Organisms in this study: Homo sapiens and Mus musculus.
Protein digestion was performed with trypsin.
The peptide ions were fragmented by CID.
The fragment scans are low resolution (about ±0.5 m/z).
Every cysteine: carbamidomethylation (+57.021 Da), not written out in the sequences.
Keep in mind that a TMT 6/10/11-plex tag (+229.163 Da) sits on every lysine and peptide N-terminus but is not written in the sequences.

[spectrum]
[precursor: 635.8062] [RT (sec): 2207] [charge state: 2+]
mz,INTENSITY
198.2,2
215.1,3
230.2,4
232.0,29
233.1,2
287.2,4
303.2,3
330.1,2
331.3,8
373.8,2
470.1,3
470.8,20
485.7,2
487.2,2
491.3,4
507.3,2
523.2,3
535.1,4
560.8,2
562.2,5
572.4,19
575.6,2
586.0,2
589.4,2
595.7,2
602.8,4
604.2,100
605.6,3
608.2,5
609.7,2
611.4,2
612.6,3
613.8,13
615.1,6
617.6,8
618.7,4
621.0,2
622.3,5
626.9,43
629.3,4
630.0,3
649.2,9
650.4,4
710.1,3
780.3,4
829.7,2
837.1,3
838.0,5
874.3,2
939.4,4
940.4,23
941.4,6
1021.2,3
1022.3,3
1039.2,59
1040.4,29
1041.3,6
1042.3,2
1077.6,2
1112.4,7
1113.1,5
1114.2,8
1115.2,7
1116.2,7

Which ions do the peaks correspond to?
232.0 is y2 +GR, 491.3 is y5 +GSD, 622.3 is y6 +M, 940.4 is y9 +GFN, 470.8 is y9++, 331.3 is b1 +T, 649.2 is b4 +GFN, 780.3 is b5 +M, 1039.2 is b8 +GSD, 215.1 is y2-NH3, 330.1 is y3-NH3, 604.2 is y6-H2O, 1022.3 is b8-NH3, 303.2 is a1, 507.3 is a3, 626.9 is precursor-H2O++, 650.4 is b4 13C, 941.4 is y9 13C, 1040.4 is b8 13C

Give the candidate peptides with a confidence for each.
TGFNMGSDGR 0.99

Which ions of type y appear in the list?
y2, y5, y6 and y9.

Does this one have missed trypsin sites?
No site was missed.

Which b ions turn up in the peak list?
b1, b4, b5 and b8.

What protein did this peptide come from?
Low-density lipoprotein receptor-related protein 1B (Lrp1b, Q9JI18, Mus musculus), residues 505 to 514.